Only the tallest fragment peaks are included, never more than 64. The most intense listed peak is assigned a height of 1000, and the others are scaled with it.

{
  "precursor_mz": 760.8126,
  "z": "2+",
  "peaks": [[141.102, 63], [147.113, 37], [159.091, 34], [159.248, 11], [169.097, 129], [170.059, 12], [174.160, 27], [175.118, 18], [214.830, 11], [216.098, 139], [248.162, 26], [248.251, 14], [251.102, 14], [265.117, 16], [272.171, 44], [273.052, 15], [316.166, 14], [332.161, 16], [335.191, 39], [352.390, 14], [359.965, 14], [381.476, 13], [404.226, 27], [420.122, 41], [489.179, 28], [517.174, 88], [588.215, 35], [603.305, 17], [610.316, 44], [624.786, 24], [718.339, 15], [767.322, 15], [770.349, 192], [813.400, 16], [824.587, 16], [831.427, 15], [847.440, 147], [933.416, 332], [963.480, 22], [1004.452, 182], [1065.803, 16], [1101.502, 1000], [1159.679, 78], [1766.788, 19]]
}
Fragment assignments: 147.113 [y1 +K], 248.162 [y2 +T], 335.191 [y3 +S], 610.316 [y5 +FQ], 770.349 [y6 +C(cam)], 933.416 [y7 +Y], 1004.452 [y8 +A], 1101.502 [y9 +P], 624.786 [y10++ +F], 273.052 [b2 +C(pyrocam)E], 420.122 [b3 +F], 517.174 [b4 +P], 588.215 [b5 +A], 489.179 [a4], 141.102 [int PA-CO], 169.097 [int PA], 216.098 [int QS], 316.166 [int FPA], 332.161 [int PAY], 767.322 [int PAYC(cam)FQ]
Best match: C(pyrocam)EFPAYC(cam)FQSTK [75%]

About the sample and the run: This one is from Caenorhabditis elegans. The peptides result from digestion with trypsin. Data acquired on Q Exactive. These are deconvoluted peaks, so an ion of higher charge, the precursor included, can appear at its 1+ m/z.